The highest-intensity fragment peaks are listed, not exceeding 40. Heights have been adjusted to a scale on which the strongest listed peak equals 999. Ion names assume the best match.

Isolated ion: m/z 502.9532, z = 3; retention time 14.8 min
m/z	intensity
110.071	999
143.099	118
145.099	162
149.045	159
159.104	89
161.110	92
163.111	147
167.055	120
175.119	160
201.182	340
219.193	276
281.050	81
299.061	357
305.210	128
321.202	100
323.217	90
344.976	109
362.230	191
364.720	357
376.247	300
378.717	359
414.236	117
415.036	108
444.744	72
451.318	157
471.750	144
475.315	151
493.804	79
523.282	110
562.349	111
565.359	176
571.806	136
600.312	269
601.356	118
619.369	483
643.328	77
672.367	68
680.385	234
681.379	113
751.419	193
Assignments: 110.071 immonium H; 305.210 cleaved tag; 376.247 b1; 378.717 b5²⁺; 414.236 b6²⁺; 444.744 y5²⁺; 451.318 y1; 471.750 b7²⁺; 475.315 b2; 562.349 b3; 565.359 y2; 601.356 b4-H2O; 619.369 b4; 680.385 y3; 751.419 y4
First choice: (itraq8)-AVSGHADNK(itraq8) [99%]
Molecular formula: C50[13C]14H107N19[15N]2O20
Calculated monoisotopic mass: 1505.8412 Da
Intensity explained: 49%
Source protein: Transcription factor BTF3 (C7M84_019197, A0A3R7LS46)
Neutral mass: 1505.838 Da
Specificity: one end was not made by the enzyme
Order not fixed by the main ion series: none

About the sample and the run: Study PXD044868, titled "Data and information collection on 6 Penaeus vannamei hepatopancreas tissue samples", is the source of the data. In terms of species, the sample is from Penaeus vannamei. Sample details: material: hepatopancreas; treatment: white spot syndrome virus infection; time: 12 h post infection. The proteins were cleaved with trypsin. Run on Q Exactive HF.